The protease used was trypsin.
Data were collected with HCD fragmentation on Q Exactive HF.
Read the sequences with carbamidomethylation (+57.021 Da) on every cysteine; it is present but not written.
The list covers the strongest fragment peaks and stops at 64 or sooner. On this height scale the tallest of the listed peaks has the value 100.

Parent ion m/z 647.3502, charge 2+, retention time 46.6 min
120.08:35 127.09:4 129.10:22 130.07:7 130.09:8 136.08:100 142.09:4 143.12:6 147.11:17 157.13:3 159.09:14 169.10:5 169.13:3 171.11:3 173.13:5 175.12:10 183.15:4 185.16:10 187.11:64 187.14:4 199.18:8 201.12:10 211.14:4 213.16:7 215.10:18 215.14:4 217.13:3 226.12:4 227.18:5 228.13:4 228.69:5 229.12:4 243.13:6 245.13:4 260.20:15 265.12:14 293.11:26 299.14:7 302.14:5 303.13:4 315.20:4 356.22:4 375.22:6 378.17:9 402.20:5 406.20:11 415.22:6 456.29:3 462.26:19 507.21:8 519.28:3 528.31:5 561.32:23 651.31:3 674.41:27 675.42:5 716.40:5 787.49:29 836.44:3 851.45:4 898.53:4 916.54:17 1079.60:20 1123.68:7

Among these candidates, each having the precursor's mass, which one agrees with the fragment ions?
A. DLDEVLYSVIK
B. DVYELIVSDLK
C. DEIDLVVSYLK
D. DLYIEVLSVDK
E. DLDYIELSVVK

Final answer: B, DVYELIVSDLK.

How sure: confident, 99%
Interpreted peaks:
147.11	y1
260.20	y2
375.22	y3
462.26	y4
561.32	y5
674.41	y6
787.49	y7
916.54	y8
1079.60	y9
215.10	b2
378.17	b3
507.21	b4
129.10	y1-H2O
130.09	y1-NH3
898.53	y8-H2O
187.11	a2
185.16	internal IV-CO
199.18	internal LI-CO
201.12	internal DL-CO
213.16	internal IV
215.14	internal EL-CO
227.18	internal LI
229.12	internal DL
243.13	internal EL
265.12	internal YE-CO
293.11	internal YE
302.14	internal VSD
356.22	internal ELI
406.20	internal YEL
415.22	internal IVSD
519.28	internal YELI
136.08	immonium Y